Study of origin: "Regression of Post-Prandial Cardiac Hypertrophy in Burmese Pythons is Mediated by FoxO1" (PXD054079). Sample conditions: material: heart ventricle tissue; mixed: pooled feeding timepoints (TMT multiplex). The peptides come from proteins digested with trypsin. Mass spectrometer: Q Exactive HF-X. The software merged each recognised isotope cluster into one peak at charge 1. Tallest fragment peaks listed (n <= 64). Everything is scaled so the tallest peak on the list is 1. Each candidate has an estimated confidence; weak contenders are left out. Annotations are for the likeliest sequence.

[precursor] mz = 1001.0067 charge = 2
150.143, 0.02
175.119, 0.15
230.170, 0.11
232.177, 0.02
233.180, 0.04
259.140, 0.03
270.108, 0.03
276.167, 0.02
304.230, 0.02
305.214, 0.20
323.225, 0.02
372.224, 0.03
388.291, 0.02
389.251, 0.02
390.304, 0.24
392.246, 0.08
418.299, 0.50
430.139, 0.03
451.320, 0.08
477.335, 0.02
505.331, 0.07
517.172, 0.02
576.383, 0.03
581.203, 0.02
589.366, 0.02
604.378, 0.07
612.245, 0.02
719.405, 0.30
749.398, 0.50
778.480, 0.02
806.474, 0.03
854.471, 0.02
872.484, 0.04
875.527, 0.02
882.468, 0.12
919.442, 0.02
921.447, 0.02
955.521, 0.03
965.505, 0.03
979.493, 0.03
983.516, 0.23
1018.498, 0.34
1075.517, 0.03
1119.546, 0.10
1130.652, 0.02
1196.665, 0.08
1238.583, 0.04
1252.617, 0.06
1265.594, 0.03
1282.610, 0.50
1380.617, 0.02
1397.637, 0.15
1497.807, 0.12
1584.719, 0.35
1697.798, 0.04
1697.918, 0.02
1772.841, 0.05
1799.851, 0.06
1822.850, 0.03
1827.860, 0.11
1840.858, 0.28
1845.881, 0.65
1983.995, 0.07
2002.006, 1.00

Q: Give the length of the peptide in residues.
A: Residues: 14.

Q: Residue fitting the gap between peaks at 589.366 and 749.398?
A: The step is 160.032; cysteine (C) with carbamidomethylation has residue mass 160.031 and matches it.

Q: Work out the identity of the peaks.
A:
m/z 175.119: y(1)
m/z 276.167: y(2)
m/z 389.251: y(3)
m/z 589.366: y(5)
m/z 749.398: y(6)
m/z 921.447: y(8)
m/z 1018.498: y(9)
m/z 1119.546: y(10)
m/z 1282.610: y(11)
m/z 1397.637: y(12)
m/z 418.299: b(1)
m/z 604.378: b(2)
m/z 719.405: b(3)
m/z 882.468: b(4)
m/z 983.516: b(5)
m/z 1252.617: b(8)
m/z 259.140: y(2)-NH3
m/z 372.224: y(3)-NH3
m/z 1265.594: y(11)-NH3
m/z 1380.617: y(12)-NH3
m/z 965.505: b(5)-H2O
m/z 390.304: a(1)
m/z 576.383: a(2)
m/z 854.471: a(4)
m/z 955.521: a(5)
m/z 270.108: PGD internal
m/z 430.139: PGDC(+57.02) internal
m/z 517.172: PGDC(+57.02)S internal
m/z 305.214: whole tag

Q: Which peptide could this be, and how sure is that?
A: (+304.21)-IWDYTPGDC(+57.02)SILTR (prob. 99%)

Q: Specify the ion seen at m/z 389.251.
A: The peak at m/z 389.251 is the ion y(3), which here means the last 3 residues (LTR), charge 1+.

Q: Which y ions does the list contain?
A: y1, y2, y3, y5, y6, y8, y9, y10, y11 and y12.

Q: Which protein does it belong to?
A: Sorbin and SH3 domain-containing protein 1 isoform X2 (SORBS1, A0A9F5IIA5), residues 293 to 306.

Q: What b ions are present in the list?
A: b1, b2, b3, b4, b5 and b8.